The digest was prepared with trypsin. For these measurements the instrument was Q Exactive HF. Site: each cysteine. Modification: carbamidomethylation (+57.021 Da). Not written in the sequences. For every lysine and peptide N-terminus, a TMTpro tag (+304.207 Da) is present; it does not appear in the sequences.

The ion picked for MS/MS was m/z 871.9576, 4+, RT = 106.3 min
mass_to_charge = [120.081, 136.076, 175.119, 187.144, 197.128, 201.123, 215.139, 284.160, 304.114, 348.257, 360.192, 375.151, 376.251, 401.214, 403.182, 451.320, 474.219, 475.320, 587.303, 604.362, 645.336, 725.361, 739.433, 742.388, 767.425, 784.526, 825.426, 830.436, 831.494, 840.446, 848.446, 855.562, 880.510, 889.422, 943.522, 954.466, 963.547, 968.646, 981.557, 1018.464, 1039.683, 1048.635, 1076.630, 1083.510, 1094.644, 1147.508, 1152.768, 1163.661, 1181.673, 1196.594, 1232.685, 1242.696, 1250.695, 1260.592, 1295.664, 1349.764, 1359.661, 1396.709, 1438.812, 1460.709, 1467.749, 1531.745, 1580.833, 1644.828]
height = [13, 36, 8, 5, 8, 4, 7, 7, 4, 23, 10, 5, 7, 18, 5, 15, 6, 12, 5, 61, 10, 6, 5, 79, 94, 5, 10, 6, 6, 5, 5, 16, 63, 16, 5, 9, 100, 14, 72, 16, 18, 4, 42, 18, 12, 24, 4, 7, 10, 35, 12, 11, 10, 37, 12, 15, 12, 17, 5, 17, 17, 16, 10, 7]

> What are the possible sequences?
AVEYLTLSSVASTDVLATVLEEM(+15.99)PPFPER, very high

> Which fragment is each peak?
b6-H2O = 963.547, b4 = 767.425, y6 = 742.388, b6 = 981.557, b5 = 880.510, b3 = 604.362, b7-H2O = 1076.630, y10 = 1260.592, imm(Y) = 136.076, y10-CH4SO = 1196.594, y9 = 1147.508, a1 = 348.257, y3 = 401.214, y9-CH4SO = 1083.510, y12-CH4SO = 1396.709, y13-CH4SO = 1467.749, y12 = 1460.709, y8 = 1018.464, y13 = 1531.745, y7 = 889.422, b10-H2O = 1349.764, imm(F) = 120.081, y11-CH4SO = 1295.664, y11 = 1359.661, b7 = 1094.644, b2 = 475.320, b8 = 1181.673, y14-CH4SO = 1580.833, y7-CH4SO = 825.426, b9-H2O = 1250.695, y5 = 645.336, y8-CH4SO = 954.466, LT-H2O internal = 197.128, y1 = 175.119, b1 = 376.251, b8-H2O = 1163.661, y14 = 1644.828, LT internal = 215.139, y6-NH3 = 725.361, b11 = 1438.812, LT-CO internal = 187.144, ASTD internal = 375.151, a4 = 739.433, STDV internal = 403.182, STD internal = 304.114, LS internal = 201.123

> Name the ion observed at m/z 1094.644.
The signal at m/z 1094.644 is annotated b7: the first 7 residues (AVEYLTL), charge 1+.

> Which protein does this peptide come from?
AP-2 complex subunit alpha (Ap2a1, A0A8I6A4J2), residues 615 to 643.

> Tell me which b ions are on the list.
b1, b2, b3, b4, b5, b6, b7, b8 and b11.

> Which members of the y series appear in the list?
y1, y3, y5, y6, y7, y8, y9, y10, y11, y12, y13 and y14.